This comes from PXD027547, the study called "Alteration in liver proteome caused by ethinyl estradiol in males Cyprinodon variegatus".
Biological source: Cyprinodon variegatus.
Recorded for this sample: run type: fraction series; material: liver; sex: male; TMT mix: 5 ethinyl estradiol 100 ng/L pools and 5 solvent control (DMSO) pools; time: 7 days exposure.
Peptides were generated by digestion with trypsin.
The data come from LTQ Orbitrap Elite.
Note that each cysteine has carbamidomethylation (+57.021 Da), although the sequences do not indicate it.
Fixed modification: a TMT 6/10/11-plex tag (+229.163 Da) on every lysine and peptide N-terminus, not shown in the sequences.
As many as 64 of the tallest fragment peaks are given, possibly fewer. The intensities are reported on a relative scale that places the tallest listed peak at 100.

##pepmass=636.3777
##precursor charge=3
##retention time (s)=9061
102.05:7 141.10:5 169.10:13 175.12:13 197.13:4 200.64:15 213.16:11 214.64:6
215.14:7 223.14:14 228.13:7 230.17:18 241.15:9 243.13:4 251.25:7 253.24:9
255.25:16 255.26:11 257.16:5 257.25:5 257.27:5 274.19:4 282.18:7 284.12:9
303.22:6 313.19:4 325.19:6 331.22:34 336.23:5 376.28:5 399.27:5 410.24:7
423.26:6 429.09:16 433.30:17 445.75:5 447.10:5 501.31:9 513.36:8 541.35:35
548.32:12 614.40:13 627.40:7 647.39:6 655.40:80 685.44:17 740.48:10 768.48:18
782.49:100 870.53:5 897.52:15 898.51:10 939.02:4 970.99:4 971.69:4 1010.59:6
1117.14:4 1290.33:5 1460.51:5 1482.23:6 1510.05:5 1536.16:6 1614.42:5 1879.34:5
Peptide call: TPLNLEIDPAIQVVR
Reliability: near certain
Competing matches: none found
Mods: only the fixed ones; Share of listed intensity explained: 64%; Bond coverage: 11 of 14; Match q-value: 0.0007; Protein: Keratin 8 (A0A3Q2DAH1); Organism: Cyprinodon variegatus; Measured neutral mass: 1906.111 Da; Order not shown by the fragments: P2-L3, I7-D8, Q12-V13
Annotation: 782.49: y7; 655.40: b4; 541.35: b3; 331.22: b1; 768.48: b5; 230.17: cleaved tag; 685.44: y6; 897.52: b6; 169.10: PA internal; 614.40: y5; 175.12: y1; 740.48: a5; 501.31: y4; 284.12: DPA internal; 513.36: a3; 228.13: LN internal; 102.05: imm. E; 627.40: a4; 410.24: PAIQ internal; 215.14: LE-CO internal; 282.18: PAI internal; 303.22: a1; 325.19: PLN internal; 257.16: y2-NH3; 141.10: PA-CO internal; 274.19: y2; 243.13: LE internal; 313.19: AIQ internal